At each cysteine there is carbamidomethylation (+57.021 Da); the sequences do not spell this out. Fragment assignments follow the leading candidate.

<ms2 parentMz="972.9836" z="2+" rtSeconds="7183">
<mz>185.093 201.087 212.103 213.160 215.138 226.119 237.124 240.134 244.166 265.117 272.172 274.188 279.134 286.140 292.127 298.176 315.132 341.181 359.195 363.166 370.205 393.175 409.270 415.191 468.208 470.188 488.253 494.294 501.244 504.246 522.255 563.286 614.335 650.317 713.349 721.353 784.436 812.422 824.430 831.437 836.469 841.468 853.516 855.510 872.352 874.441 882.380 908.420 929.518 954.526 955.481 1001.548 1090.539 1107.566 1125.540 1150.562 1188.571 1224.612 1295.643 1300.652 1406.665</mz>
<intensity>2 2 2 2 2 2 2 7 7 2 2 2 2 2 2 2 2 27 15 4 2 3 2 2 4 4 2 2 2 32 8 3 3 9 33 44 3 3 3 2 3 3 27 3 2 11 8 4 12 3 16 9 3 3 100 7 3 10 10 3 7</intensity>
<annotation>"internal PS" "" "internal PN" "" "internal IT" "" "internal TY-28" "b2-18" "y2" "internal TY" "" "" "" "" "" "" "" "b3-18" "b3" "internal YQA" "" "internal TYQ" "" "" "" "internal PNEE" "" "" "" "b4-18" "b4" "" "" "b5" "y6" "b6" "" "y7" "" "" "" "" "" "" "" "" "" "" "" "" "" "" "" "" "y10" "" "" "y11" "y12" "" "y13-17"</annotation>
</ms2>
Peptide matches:
- [+43.0058]-TITYQAVPSEVPNEEPK (confidence 99%)
Modified residues: carbamylation on the N-terminus
Explained intensity: 66%
Residues the ladder does not order: T1-T3, P8-E10, P12-E15, P16-K17

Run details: The origin of the sample is Homo sapiens. Conditions of this sample: run type: fraction series; material: cell lysate tryptic digest; method: 2D SCX-RP UHPLC-MS/MS, long gradients; fraction: SCX flow-through. Protease for the digest: trypsin. Fragmented by HCD.